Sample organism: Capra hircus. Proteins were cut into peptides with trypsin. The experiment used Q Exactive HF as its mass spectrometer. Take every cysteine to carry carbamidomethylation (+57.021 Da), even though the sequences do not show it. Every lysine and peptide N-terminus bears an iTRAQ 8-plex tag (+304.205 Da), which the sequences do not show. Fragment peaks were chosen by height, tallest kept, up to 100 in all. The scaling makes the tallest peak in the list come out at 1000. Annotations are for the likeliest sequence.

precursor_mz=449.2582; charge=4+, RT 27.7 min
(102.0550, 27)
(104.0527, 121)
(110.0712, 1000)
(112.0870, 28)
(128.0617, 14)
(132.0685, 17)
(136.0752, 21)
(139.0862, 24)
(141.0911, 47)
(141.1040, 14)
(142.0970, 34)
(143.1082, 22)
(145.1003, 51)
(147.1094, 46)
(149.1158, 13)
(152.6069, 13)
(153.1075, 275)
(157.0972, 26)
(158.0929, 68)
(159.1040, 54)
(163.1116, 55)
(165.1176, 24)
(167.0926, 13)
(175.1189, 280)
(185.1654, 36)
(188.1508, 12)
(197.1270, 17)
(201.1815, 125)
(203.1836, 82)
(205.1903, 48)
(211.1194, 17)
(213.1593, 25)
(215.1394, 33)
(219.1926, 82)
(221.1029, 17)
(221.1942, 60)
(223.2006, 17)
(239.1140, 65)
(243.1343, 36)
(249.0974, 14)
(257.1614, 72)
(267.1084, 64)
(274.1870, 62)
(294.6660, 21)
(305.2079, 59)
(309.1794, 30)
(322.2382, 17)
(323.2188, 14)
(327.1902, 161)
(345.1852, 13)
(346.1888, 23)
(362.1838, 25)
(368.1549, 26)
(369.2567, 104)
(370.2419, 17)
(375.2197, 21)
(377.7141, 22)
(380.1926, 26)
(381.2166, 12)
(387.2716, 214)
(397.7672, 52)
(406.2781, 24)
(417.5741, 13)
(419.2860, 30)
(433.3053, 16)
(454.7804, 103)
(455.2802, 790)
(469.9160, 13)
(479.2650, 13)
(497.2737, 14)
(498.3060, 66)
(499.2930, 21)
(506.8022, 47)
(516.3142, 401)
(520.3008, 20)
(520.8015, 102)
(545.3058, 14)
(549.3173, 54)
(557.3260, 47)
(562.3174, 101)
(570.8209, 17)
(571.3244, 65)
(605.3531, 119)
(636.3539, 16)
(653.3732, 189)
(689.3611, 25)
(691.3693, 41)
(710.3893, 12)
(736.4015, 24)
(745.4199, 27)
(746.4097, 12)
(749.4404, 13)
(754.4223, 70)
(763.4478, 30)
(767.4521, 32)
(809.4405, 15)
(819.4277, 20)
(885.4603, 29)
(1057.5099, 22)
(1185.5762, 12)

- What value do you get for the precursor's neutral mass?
  1793.004 Da = 4 × (m/z − 1.00728).

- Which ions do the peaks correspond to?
  y1 +R = 175.1189, y2 +V = 274.1870, y3 +L = 387.2716, y4 +E = 516.3142, y5 +H = 653.3732, y5(2+) = 327.1902, y6 +T = 754.4223, y6(2+) = 377.7141, y7 +M = 885.4603, y9 +GD = 1057.5099, b1(2+) +K = 369.2567, b2(2+) +G = 397.7672, b3(2+) +D = 455.2802, b4(2+) +M = 520.8015, b5(2+) +T = 571.3244, y1-NH3 = 158.0929, y2-NH3 = 257.1614, y3-NH3 = 370.2419, y4-H2O = 498.3060, b5-H2O(2+) = 562.3174, int LV-CO = 185.1654, int TH-CO = 211.1194, int LV = 213.1593, int EL-CO = 215.1394, int TH-H2O = 221.1029, int TH = 239.1140, int EL = 243.1343, int HE-H2O = 249.0974, int HE = 267.1084, int HEL-H2O = 362.1838, int THE = 368.1549, int HEL = 380.1926, immonium E = 102.0550, immonium M = 104.0527, immonium H = 110.0712, immonium R-NH3 = 112.0870

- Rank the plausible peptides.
    KGDMTHELVR	almost certain, 99%

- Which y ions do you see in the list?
  y1, y2, y3, y4, y5, y6, y7 and y9.

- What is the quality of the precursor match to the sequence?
  Compared with the calculated m/z (449.2593), the error amounts to -2.3 ppm.

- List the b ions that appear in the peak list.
  b1, b2, b3, b4 and b5.

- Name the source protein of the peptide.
  Tensin 1 (TNS1, A0A452EMM8), residues 1511 to 1520; the same sequence is also encoded elsewhere (other genes: 6).